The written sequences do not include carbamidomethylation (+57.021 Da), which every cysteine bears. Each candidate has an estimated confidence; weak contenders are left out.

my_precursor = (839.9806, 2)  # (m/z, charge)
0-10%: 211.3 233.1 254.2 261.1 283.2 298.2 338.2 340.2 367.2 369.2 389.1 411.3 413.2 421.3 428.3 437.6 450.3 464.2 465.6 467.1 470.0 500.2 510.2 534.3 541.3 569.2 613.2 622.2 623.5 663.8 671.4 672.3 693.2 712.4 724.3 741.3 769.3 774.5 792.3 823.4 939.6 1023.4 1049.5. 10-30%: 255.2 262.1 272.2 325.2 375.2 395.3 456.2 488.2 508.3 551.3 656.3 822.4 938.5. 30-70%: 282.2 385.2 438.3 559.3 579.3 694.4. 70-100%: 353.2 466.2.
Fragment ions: 559.3 [y5], 656.3 [y6], 421.3 [y8^2+], 938.5 [y9], 663.8 [y12^2+], 353.2 [b3], 450.3 [b4], 613.2 [b5], 741.3 [b6], 1023.4 [b9], 428.3 [y4-H2O], 541.3 [y5-H2O], 1049.5 [y10-NH3], 724.3 [b6-NH3], 325.2 [a3], 939.6 [y9 isotope]
Likeliest peptide: [-17.0265]-QLKPYQPGKPIEAVK (almost certain)
Formula: C79H127N19O21
Matched intensity: 24%
Bonds covered: 7 of 14
From protein: Histidinol-phosphate aminotransferase (hisC, P17731)
Protein positions: 9-23
Taxon: Bacillus subtilis
Neutral mass: 1677.947 Da
Residues whose order the peaks leave open: Q1-K3, G8-K9, I11-K15

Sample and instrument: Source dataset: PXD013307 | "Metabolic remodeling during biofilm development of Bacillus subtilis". Sample origin: Bacillus subtilis subsp. subtilis NCIB 3610 = ATCC 6051 = DSM 10. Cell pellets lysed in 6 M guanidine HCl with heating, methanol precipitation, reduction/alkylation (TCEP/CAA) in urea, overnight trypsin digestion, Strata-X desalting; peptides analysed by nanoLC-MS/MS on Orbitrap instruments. Protease used: trypsin. Method used for fragmentation: HCD. Fragment masses are of low resolution, good to about 0.5 m/z.